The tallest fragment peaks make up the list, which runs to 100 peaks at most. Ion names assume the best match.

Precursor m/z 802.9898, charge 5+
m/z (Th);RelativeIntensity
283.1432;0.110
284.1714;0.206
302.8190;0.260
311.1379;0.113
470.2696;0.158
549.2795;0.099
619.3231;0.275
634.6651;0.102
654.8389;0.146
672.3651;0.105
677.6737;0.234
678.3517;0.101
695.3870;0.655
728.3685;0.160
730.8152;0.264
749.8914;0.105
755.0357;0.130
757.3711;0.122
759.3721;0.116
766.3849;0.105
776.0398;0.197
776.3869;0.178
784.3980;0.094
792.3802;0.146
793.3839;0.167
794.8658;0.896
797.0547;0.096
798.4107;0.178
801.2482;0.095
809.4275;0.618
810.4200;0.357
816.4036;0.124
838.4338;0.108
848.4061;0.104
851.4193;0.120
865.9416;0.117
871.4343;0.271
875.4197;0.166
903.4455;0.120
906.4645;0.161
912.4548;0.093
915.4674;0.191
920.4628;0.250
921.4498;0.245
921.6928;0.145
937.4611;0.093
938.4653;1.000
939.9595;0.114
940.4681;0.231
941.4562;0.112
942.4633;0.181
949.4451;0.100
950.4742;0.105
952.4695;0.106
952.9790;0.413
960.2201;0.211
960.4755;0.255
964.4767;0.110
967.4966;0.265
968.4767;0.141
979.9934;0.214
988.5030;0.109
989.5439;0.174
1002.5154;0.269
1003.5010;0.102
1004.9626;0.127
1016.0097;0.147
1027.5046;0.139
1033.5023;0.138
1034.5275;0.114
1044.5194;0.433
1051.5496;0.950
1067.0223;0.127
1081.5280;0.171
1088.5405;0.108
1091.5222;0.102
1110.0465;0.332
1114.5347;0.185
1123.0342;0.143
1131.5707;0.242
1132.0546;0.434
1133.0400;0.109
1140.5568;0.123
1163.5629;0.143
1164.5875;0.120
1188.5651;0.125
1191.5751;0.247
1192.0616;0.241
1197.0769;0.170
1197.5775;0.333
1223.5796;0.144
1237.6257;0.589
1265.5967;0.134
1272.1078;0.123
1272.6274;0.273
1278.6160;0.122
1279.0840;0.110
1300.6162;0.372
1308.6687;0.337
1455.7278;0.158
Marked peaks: 938.4653 = y8, 1051.5496 = y9, 695.3870 = y6, 809.4275 = y7, 1237.6257 = y10, 952.9790 = b19(2+), 1308.6687 = y11, 1197.5775 = b23(2+) isotope, 619.3231 = y10(2+), 871.4343 = b18(2+), 1002.5154 = b20(2+), 920.4628 = y8-H2O, 921.4498 = y8-NH3, 1131.5707 = b22(2+), 940.4681 = y15(2+) isotope, 284.1714 = y2, 1197.0769 = b23(2+), 875.4197 = y14(2+), 728.3685 = y12(2+), 1455.7278 = y12, 470.2696 = y4, 654.8389 = y11(2+), 1123.0342 = b22-NH3(2+), 1067.0223 = b21(2+), 1188.5651 = b23-NH3(2+), 757.3711 = y18(3+), 1278.6160 = b24(2+), 939.9595 = y15(2+), 1034.5275 = y9-NH3, 311.1379 = b4-H2O, 838.4338 = b9, 678.3517 = y6-NH3, 549.2795 = PQSVH internal, 784.3980 = b16(2+)
Putative peptide: SSGPPTTIPRSRSGVSSSYVEEMYFAWLENPQSVHK
Probability correct: 0.90
Chemical formula: C177H268N48O57S | Protein: 2-oxoglutarate dehydrogenase-like, mitochondrial (Ogdhl, E9Q7L0) | Species: Mus musculus | Observed mass: 4009.913 Da | Residues whose order the peaks leave open: S1-P9, R10-S16, P31-Q32, S33-V34, H35-K36

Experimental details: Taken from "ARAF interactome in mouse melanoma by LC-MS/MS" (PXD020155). The sample was sourced from Mus musculus. The protein sample was treated with trypsin for digestion. Instrument = Q Exactive HF-X; fragmentation = HCD.